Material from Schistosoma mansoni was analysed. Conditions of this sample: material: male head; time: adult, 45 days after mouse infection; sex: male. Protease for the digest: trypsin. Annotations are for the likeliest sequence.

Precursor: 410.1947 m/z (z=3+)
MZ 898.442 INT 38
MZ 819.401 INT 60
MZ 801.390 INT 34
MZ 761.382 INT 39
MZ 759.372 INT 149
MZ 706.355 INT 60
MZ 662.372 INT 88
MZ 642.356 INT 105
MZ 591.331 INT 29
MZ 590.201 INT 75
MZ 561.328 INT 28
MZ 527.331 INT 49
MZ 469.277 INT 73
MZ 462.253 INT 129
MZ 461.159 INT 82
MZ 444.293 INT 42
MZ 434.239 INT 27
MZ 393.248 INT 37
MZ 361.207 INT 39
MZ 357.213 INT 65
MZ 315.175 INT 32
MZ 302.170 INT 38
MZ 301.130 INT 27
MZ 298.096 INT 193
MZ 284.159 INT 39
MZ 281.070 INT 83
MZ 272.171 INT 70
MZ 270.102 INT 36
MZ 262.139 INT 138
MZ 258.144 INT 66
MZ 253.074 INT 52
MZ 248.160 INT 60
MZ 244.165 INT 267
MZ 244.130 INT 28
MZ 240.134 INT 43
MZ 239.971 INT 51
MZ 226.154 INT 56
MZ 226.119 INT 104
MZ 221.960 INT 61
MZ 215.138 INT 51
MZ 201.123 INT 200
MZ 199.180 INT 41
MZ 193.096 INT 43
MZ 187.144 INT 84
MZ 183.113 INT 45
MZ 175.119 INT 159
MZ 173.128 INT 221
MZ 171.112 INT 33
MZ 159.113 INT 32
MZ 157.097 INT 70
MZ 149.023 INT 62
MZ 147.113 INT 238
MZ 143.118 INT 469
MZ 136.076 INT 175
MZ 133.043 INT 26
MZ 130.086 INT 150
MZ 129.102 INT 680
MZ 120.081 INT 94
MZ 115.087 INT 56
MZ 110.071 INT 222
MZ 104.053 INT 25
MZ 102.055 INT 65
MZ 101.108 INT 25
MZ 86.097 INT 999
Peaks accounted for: y1 +K 147.113; y2 +P 244.165; y4 +PQ 469.277; y6 +YE 761.382; y7 +H 898.442; b2 +GI 171.112; y1-H2O 129.102; y1-NH3 130.086; y2-H2O 226.154; a2 143.118; C[Carbamidomethyl]HY internal 461.159; C[Carbamidomethyl]HYE internal 590.201; imm(L/I) 86.097; imm(K) 101.108; imm(E) 102.055; imm(H) 110.071; imm(C(cam)) 133.043; imm(Y) 136.076
Potential peptides:
* GIC[Carbamidomethyl]HYEPQPK, probability 0.90
Molecular formula: C54H81N15O16S
Monoisotopic mass: 1227.5706 Da
Observed mass: 1227.562 Da
Order not fixed by the main ion series: G1-I2, Y5-E6, P7-Q8
Looks chimeric with: GVTVTVDK, charge 2, m/z 409.73; its peaks: b2 157.097; b3 258.144; y2 262.139; b4 357.213; y3 361.207; y4 462.253; y5 561.328; y6 662.372